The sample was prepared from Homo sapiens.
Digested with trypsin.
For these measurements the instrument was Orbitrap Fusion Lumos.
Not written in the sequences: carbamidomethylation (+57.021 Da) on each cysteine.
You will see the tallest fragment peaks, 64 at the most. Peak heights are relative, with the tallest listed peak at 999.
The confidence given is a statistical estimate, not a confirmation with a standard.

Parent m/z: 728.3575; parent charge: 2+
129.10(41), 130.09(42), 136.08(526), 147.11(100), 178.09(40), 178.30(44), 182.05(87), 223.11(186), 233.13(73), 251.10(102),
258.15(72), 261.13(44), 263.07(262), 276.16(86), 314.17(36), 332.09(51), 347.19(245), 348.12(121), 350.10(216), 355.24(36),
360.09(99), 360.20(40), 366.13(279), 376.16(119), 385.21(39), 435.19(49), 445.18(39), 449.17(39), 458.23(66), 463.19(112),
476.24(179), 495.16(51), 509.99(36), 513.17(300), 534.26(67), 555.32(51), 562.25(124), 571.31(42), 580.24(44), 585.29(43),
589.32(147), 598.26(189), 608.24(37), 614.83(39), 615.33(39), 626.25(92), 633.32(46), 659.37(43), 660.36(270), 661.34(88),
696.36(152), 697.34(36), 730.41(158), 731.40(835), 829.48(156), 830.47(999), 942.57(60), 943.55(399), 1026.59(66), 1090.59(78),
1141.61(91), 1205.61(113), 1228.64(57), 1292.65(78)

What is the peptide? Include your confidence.
  YSDM(ox)IVAAIQ(deam)AEK	99%

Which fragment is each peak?
129.10 y1-H2O; 130.09 y1-NH3; 136.08 immonium Y; 147.11 y1; 223.11 a2; 233.13 int M(ox)I-CO; 251.10 b2; 258.15 y2-H2O; 261.13 int M(ox)I; 263.07 int DM(ox); 276.16 y2; 314.17 int AIQ(deam); 332.09 int SDM(ox)-H2O; 347.19 y3; 348.12 b3-H2O; 350.10 int SDM(ox); 355.24 int IVAA; 360.20 int M(ox)IV; 366.13 b3; 376.16 int DM(ox)I; 385.21 int AAIQ(deam); 449.17 b4-CH4SO; 458.23 y4-H2O; 463.19 int SDM(ox)I; 476.24 y4; 495.16 b4-H2O; 513.17 b4; 562.25 b5-CH4SO; 571.31 y5-H2O; 589.32 y5; 598.26 a5; 608.24 b5-H2O; 626.25 b5; 660.36 y6; 696.36 p-CH4SO++; 731.40 y7; 830.47 y8; 943.55 y9; 1026.59 y10-CH4SO; 1090.59 y10; 1141.61 y11-CH4SO; 1205.61 y11; 1228.64 y12-CH4SO; 1292.65 y12

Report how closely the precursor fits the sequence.
The calculated m/z is 728.3554, so the error is +2.8 ppm.

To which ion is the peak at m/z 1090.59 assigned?
The signal at m/z 1090.59 corresponds to y10, namely the last 10 residues (MIVAAIQAEK), charge 1+.